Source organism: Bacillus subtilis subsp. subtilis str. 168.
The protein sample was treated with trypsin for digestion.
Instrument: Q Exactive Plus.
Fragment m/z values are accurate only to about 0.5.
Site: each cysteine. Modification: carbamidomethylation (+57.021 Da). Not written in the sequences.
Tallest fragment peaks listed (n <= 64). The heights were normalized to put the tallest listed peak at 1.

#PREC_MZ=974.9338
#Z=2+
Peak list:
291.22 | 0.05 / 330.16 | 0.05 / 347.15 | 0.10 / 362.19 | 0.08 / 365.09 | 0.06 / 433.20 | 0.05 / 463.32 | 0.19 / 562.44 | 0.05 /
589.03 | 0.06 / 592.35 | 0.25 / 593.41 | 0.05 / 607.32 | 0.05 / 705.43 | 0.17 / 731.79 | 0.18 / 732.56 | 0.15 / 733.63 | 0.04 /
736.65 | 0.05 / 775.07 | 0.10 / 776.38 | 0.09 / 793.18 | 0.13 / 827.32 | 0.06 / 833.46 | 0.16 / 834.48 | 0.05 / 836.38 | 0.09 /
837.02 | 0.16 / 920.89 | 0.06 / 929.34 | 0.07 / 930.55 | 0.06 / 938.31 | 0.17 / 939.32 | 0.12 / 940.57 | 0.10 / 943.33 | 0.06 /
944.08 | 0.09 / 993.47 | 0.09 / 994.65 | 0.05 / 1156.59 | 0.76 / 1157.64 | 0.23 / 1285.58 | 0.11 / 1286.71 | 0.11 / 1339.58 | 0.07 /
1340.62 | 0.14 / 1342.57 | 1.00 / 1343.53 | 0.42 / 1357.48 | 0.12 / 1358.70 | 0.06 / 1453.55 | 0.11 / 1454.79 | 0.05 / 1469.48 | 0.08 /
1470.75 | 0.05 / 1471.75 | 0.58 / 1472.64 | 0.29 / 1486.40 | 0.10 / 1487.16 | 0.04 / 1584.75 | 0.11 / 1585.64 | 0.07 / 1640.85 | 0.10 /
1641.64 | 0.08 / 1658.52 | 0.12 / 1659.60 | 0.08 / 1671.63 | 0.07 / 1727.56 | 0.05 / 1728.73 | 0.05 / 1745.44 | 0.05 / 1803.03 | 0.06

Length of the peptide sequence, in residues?
Peptide length = 17 residues.

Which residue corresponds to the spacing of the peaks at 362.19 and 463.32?
Delta = 101.13; match: threonine (T) (residue mass 101.05).

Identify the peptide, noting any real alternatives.
YNSIEGEYCQIETASGK
Probability: 0.99

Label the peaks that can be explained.
m/z 291.22: y3
m/z 347.15: b3-H2O
m/z 362.19: y4
m/z 365.09: b3
m/z 463.32: y5
m/z 592.35: y6
m/z 593.41: y6 M+1
m/z 607.32: b5
m/z 705.43: y7
m/z 776.38: b7-NH3
m/z 793.18: y14++ or b7
m/z 833.46: y8
m/z 834.48: y8 M+1
m/z 836.38: y15++
m/z 938.31: b8-H2O
m/z 939.32: b8-H2O M+1
m/z 993.47: y9
m/z 994.65: y9 M+1
m/z 1156.59: y10
m/z 1157.64: y10 M+1
m/z 1285.58: y11
m/z 1339.58: b11-H2O
m/z 1340.62: b11-NH3
m/z 1342.57: y12
m/z 1343.53: y12 M+1
m/z 1357.48: b11
m/z 1453.55: y13-H2O
m/z 1469.48: b12-NH3
m/z 1471.75: y13
m/z 1472.64: y13 M+1
m/z 1584.75: y14
m/z 1585.64: y14 M+1
m/z 1640.85: b14-H2O
m/z 1671.63: y15

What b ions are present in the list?
b3, b5 and b11.

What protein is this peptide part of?
Putative aminopeptidase YhfE (yhfE, O07603), residues 95 to 111.

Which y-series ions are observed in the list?
y3, y4, y5, y6, y7, y8, y9, y10, y11, y12, y13, y14 and y15.

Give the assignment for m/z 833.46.
The peak at m/z 833.46 belongs to y8, i.e. the last 8 residues (QIETASGK), charge 1+.